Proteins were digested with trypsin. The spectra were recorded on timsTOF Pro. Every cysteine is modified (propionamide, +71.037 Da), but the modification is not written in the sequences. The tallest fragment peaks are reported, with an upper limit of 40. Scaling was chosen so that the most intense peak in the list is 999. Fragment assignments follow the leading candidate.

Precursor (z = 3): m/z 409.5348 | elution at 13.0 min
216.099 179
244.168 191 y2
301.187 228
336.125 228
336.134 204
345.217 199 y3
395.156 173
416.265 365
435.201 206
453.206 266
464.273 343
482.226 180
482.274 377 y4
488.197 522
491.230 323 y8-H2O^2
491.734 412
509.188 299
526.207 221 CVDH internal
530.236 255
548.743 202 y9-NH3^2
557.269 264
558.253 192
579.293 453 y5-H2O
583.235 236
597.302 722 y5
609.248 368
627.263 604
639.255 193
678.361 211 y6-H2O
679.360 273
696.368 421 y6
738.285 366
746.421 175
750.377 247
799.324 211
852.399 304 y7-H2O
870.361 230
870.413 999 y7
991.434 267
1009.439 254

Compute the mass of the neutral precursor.
It comes to 1225.583 Da, via (m/z − 1.00728) × 3.

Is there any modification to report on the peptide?
No, none to report.

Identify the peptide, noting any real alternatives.
LNECVDHTPK (firm, 99%)